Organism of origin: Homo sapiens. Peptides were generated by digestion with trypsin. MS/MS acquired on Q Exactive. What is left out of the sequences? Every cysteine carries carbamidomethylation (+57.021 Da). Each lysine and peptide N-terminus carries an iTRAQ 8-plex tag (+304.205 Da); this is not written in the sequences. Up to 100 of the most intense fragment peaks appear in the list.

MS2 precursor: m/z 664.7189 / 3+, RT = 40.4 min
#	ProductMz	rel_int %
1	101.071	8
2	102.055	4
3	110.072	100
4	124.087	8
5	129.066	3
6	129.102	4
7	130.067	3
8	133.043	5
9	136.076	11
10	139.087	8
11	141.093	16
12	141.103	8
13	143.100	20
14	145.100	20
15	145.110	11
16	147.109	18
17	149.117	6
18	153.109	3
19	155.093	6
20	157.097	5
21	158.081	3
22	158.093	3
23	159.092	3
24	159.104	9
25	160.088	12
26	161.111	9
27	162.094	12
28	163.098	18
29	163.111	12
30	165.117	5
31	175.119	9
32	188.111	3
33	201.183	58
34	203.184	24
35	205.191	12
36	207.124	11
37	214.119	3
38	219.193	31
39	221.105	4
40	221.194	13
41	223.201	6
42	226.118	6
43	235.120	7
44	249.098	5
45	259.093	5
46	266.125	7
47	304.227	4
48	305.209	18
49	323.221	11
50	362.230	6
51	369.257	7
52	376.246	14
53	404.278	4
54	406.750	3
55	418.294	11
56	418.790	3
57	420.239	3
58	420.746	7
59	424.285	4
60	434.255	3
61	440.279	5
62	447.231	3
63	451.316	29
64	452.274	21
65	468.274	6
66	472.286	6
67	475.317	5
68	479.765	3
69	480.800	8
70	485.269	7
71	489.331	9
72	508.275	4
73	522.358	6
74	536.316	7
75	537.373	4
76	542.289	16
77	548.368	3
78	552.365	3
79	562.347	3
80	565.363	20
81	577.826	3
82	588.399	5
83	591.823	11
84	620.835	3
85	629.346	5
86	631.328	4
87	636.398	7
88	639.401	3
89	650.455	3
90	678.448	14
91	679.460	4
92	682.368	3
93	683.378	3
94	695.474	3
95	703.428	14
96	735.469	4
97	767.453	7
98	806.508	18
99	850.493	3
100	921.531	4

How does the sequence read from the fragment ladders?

The 3+ precursor ion, m/z 664.7189, has neutral mass 1991.135 Da.

y-ion series, C-terminus onward, starting at 19.018 (water plus a proton):
y1 451.316: +432.298 = K(+304.21)
y2 522.358: +71.042 = A
y3 636.398: +114.040 = N
y4 735.469: +99.071 = V
y5 850.493: +115.024 = D
y6 921.531: +71.038 = A
MH+ exceeds the last y ion by 1070.61, corresponding to residues not identified by this step

b fragments, read from the N-terminus, starting with one proton (1.007):
b1 452.274: +451.267 = F with the terminal +304.21
b2 565.363: +113.089 = L/I
b3 678.448: +113.085 = L/I
b4 806.508: +128.060 = Q

Across the two ladders, b 806.508 to the complement of y 921.531: 265.11 = a gap that may be H + Q (this step gives no order)

Putting the steps together: FLLQ<gap 265.11>ADVNAK. This is not a full sequence. Mass does not tell L from I, so L stands for either.

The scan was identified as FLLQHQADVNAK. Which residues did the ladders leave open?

Gap 265.11 -> HQ (265.117)
Total: 1991.141 Da calculated, 1991.135 Da from the precursor.

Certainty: 99%
Peaks accounted for: 451.316 y1 +K | 522.358 y2 +A | 636.398 y3 +N | 735.469 y4 +V | 850.493 y5 +D | 921.531 y6 +A | 452.274 b1 +F | 565.363 b2 +L | 678.448 b3 +L | 806.508 b4 +Q | 472.286 b5^2 +H | 536.316 b6^2 +Q | 629.346 b8^2 +AD | 620.835 b8-17^2 | 424.285 a1 | 537.373 a2 | 650.455 a3 | 101.071 Imm-Q | 110.072 Imm-H